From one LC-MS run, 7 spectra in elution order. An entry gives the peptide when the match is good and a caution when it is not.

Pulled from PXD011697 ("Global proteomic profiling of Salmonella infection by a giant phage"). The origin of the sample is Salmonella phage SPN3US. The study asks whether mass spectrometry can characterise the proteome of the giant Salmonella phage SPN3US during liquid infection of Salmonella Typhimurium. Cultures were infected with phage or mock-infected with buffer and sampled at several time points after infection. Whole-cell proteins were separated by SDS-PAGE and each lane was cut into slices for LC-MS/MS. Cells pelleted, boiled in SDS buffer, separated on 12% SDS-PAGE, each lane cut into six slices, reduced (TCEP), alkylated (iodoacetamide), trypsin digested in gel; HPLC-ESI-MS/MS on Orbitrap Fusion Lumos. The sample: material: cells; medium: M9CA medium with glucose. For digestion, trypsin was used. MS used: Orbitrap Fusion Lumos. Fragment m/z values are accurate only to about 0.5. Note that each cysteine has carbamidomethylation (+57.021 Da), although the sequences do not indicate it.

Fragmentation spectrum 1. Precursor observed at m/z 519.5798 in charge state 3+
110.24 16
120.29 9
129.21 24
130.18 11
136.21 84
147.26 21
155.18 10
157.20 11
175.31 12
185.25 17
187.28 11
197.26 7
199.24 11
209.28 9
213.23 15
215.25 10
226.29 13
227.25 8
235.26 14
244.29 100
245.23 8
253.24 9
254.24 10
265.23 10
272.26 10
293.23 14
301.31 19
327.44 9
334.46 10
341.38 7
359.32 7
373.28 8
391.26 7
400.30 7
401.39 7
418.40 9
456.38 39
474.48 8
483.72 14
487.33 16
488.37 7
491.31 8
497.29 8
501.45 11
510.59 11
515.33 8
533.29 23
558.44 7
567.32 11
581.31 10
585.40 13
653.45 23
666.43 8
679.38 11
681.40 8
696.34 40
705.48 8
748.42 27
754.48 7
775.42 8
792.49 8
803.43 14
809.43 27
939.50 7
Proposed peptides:
- KAW(+31.99)DYLYEPDPK, favoured
Annotated peaks: 129.21 = y1-H2O, 136.21 = imm(Y), 147.26 = y1, 226.29 = y2-H2O, 244.29 = y2, 293.23 = y5^2, 341.38 = y3-H2O, 359.32 = y3, 400.30 = b3-H2O, 418.40 = b3, 456.38 = y4, 515.33 = b4-H2O, 533.29 = b4, 567.32 = y5-H2O, 585.40 = y5, 679.38 = y10^2 or b5-NH3, 696.34 = b5, 748.42 = y6, 792.49 = b6-NH3, 809.43 = b6

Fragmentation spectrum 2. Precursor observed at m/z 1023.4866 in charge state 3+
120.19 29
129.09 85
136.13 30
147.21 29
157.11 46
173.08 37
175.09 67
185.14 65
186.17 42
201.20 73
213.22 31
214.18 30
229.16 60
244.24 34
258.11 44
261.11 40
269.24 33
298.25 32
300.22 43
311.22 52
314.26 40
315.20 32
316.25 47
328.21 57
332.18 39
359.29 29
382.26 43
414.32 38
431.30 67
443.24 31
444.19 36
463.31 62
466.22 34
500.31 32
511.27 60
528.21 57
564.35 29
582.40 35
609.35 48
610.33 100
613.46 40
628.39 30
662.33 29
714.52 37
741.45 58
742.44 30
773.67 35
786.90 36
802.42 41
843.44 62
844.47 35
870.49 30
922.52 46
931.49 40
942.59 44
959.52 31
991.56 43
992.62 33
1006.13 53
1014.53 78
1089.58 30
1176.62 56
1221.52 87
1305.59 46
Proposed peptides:
- EAVNNVPYAVGLNNHMGSAMTSSLFGMQK selected as M+1, probable
Elemental formula: C131H207N37O42S3
Calculated mass: 3066.4361 Da
Cleavages seen: 9 of 28
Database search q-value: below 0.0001
Order taken from the database: E1-A2, P7-V10, G11-L24, G26-Q28
Annotated peaks: 120.19 = imm(F), 136.13 = imm(Y), 147.21 = y1, 173.08 = a2, 201.20 = b2, 300.22 = b3, 414.32 = b4, 463.31 = y4, 528.21 = b5, 610.33 = y5, 1006.13 = y19^2, 1221.52 = y23^2

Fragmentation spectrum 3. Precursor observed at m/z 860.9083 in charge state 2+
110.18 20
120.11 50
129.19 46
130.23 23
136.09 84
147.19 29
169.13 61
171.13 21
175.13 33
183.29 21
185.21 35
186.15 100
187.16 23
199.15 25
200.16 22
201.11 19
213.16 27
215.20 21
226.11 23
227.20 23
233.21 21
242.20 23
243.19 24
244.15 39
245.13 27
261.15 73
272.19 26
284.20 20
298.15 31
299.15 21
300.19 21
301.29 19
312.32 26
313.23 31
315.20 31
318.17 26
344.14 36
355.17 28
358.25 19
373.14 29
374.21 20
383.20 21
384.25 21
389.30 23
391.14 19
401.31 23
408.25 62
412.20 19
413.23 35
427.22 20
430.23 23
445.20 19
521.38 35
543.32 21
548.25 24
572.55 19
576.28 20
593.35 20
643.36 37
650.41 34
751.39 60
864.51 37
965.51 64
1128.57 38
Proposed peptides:
- GQEDYYTITELFNK, secure
Elemental formula: C78H113N17O27
Calculated mass: 1719.7992 Da
Precursor error: +1.7 ppm
Cleavages seen: 12 of 13
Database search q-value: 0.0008
Cleavage: one end was not made by the enzyme
Order taken from the database: G1-Q2
Annotated peaks: 120.11 = imm(F), 129.19 = y1-H2O, 136.09 = imm(Y), 147.19 = y1, 169.13 = b2-NH3, 186.15 = b2, 243.19 = y2-H2O, 244.15 = y2-NH3, 261.15 = y2, 298.15 = b3-NH3, 315.20 = b3, 408.25 = y3, 412.20 = b4-H2O, 413.23 = b4-NH3, 430.23 = b4, 521.38 = y4, 576.28 = b5-NH3, 593.35 = b5, 650.41 = y5, 751.39 = y6, 864.51 = y7, 965.51 = y8, 1128.57 = y9

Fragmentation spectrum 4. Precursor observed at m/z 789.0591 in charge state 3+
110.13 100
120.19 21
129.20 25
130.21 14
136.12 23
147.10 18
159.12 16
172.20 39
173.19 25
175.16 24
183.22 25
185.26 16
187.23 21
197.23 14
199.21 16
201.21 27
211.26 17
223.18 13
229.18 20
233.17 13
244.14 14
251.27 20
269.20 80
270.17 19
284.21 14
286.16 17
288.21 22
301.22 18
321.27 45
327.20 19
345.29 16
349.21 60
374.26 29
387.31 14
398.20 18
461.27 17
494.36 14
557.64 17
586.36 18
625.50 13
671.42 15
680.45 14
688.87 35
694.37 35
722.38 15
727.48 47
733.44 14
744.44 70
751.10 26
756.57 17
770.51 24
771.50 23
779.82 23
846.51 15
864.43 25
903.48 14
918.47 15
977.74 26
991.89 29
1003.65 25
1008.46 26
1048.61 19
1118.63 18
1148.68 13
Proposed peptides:
- GPGHPLYMTGPAAHIYDGFIHL selected as M+1, secure
Elemental formula: C111H158N28O28S
Calculated mass: 2363.1521 Da
Cleavages seen: 10 of 21
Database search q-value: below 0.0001
Order taken from the database: G1-H4, P5-L6, T9-H14, Y16-D17, H21-L22
Annotated peaks: 110.13 = imm(H), 120.19 = imm(F), 136.12 = imm(Y), 175.16 = b4^2, 251.27 = y2-H2O, 269.20 = y2, 349.21 = b4, 586.36 = y5, 694.37 = b14^2, 722.38 = b7, 751.10 = b15^2, 756.57 = y14^2, 846.51 = y7-H2O, 864.43 = y7, 903.48 = y16^2, 918.47 = b18^2, 977.74 = y8, 991.89 = b19^2, 1008.46 = y18^2, 1048.61 = b20^2

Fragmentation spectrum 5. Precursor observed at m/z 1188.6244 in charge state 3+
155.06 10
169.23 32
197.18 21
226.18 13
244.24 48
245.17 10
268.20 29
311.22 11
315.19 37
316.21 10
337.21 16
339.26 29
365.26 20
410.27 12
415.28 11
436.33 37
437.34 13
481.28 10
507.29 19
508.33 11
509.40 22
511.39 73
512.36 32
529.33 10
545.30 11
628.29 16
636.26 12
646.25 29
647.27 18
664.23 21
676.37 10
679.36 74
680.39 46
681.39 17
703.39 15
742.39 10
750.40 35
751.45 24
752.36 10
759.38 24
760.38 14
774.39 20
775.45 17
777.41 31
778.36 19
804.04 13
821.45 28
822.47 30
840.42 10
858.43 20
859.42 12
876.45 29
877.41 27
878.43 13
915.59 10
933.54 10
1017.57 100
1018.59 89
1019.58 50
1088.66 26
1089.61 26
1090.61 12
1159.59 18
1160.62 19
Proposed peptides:
- TN(+0.98)SSSSVLVGPLFGSSGTGPVTVGNTAAPVAAPAPVAPK, probable
Elemental formula: C157H255N41O53
Calculated mass: 3562.8519 Da
Precursor error: -0.1 ppm
Cleavages seen: 13 of 38
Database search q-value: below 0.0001
Order taken from the database: T1-V7, P11-T26, P29-V30, P33-A34, P35-V36, P38-K39
Annotated peaks: 226.18 = y2-H2O, 244.24 = y2, 315.19 = y3, 509.40 = y11^2, 511.39 = y5, 512.36 = y5 iso1, 636.26 = a7, 646.25 = b7-H2O, 664.23 = b7, 679.36 = y7, 750.40 = y8, 759.38 = b8-H2O, 777.41 = b8, 778.36 = b8 iso1, 821.45 = y9, 858.43 = b9-H2O, 876.45 = b9, 933.54 = b10, 1017.57 = y11, 1088.66 = y12, 1159.59 = y13

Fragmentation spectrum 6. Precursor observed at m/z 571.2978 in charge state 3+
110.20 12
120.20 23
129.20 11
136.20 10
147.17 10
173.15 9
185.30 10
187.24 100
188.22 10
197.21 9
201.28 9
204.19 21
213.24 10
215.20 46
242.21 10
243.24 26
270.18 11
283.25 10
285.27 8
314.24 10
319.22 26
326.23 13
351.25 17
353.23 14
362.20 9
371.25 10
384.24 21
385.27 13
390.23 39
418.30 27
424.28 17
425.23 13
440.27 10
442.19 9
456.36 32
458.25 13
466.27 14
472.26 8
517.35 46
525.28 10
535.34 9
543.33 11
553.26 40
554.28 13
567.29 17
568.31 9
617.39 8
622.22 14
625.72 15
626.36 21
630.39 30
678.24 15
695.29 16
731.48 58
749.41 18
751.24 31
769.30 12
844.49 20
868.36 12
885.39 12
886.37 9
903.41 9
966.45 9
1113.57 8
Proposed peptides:
- (+42.01)-AEFYSEVLTLVVDGK, uncertain
- (+42.01)-AEFYSEVLTIVVDGK, outside chance
These differ only by I and L, which have the same mass.
Annotated peaks (top candidate): 120.20 = imm(F), 129.20 = y1-H2O, 136.20 = imm(Y), 147.17 = y1, 204.19 = y2, 215.20 = a2, 243.24 = b2, 319.22 = y3, 362.20 = a3, 390.23 = b3, 418.30 = y4, 472.26 = y9^2, 517.35 = y5, 525.28 = a4, 553.26 = b4, 554.28 = b4 iso1, 630.39 = y6, 731.48 = y7, 769.30 = b6, 844.49 = y8, 868.36 = b7

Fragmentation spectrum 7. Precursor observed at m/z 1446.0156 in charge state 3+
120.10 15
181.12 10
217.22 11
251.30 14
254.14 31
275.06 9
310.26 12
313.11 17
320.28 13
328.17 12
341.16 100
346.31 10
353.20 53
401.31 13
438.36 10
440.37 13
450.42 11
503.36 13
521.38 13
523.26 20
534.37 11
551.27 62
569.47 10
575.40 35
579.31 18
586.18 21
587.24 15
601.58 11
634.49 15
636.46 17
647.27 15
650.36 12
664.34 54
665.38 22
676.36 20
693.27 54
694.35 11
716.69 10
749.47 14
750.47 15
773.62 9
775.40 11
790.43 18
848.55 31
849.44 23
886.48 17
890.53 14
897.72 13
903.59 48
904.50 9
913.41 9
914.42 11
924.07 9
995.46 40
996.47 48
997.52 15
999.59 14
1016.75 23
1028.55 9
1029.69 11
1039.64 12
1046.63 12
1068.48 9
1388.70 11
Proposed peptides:
- M(+31.99)APSHTPVSPAYLAHRDQVM(+15.99)LHNSSLNYVYCGGIATSSR, outside chance
Annotated peaks: 346.31 = y7^2, 450.42 = y4, 503.36 = y5-H2O, 521.38 = y5, 634.49 = y6, 636.46 = b12^2, 693.27 = b13^2, 749.47 = y20^3, 996.47 = b18^2, 1388.70 = b25^2